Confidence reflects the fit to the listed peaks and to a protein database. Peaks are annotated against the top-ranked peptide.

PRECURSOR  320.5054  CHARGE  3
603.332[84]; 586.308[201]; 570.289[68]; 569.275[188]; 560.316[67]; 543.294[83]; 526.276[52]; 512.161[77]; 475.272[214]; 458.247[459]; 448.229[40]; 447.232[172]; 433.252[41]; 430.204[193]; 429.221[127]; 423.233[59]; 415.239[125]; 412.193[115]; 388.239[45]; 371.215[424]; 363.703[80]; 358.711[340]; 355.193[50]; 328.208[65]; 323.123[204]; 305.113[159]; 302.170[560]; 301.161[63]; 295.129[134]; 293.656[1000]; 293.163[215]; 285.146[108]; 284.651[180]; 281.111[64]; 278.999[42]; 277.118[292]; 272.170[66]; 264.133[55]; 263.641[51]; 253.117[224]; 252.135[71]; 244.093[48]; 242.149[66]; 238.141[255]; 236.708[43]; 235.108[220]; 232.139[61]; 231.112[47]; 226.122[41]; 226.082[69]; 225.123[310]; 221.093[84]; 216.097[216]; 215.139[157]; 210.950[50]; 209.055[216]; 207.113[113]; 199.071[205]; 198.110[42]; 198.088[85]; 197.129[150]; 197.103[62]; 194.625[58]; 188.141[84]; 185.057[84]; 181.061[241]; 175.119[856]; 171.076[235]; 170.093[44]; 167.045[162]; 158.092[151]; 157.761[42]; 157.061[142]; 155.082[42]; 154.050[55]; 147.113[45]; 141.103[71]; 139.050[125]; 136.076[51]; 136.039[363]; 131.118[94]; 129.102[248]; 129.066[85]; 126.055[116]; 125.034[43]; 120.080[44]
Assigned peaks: 175.119 is y1, 388.239 is y3, 194.625 is y3^2+, 475.272 is y4, 238.141 is y4^2+, 603.332 is y6, 302.170 is y6^2+, 423.233 is y8^2+, 158.092 is y1-NH3, 371.215 is y3-NH3, 458.247 is y4-NH3, 586.308 is y6-NH3, 293.163 is y6-H2O^2+, 293.656 is y6-NH3^2+, 198.088 is AGS-H2O internal, 216.097 is AGS internal, 301.161 is SGR internal
Candidate sequences:
#1 NIEAGSGRR [85%]
#2 NEIAGSGRR [5%]
Chemical formula: C37H66N16O14; Theoretical neutral mass: 958.4944 Da; Matched intensity: 38%; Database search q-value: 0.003; Precursor neutral mass: 958.494 Da; Order not fixed by the main ion series: I2-E3, A4-G5, G7-R8

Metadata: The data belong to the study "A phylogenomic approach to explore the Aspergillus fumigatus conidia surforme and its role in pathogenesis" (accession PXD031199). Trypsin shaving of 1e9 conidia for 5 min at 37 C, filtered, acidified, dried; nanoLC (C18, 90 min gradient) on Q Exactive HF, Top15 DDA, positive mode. Digested with trypsin. Which instrument? Q Exactive HF.